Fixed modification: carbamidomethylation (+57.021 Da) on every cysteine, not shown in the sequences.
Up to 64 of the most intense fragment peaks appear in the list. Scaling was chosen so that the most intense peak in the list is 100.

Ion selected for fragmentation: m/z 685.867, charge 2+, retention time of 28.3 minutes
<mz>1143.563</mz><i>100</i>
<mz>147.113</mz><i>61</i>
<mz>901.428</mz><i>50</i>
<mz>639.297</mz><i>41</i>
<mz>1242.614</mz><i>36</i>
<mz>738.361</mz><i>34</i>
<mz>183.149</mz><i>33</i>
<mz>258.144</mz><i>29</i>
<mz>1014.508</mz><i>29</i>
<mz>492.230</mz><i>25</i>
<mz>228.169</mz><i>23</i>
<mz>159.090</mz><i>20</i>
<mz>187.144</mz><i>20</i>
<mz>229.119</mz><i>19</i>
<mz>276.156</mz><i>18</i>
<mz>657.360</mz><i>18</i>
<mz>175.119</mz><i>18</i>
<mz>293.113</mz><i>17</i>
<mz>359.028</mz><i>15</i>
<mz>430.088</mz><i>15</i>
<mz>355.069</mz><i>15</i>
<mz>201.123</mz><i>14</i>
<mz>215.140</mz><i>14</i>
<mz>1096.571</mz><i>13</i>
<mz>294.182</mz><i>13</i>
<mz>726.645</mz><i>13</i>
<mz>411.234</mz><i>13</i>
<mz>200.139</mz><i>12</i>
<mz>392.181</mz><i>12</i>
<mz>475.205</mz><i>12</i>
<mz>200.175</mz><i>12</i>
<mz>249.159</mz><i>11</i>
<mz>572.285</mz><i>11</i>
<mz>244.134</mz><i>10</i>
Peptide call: KVELYVFSEEK
Probability: 99%
Not ruled out: none
Modifications: none
Elemental formula: C64H99N13O20
Explained intensity: 65%
Backbone bonds with an ion: 9 of 10
Neutral mass: 1369.719 Da
Residues whose order the peaks leave open: S8-E9
Matched peaks:
y1 +K	147.113
y2 +E	276.156
y4 +SE	492.230
y5 +F	639.297
y6 +V	738.361
y7 +Y	901.428
y8 +L	1014.508
y9 +E	1143.563
y9++	572.285
y10 +V	1242.614
b2 +KV	228.169
y2-H2O	258.144
y4-NH3	475.205
a2	200.175
internal-VE-CO	201.123
internal-VE	229.119

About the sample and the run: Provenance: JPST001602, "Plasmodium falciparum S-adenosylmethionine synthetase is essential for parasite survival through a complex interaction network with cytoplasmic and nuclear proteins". Protein digestion was performed with trypsin. Dissociation method: HCD.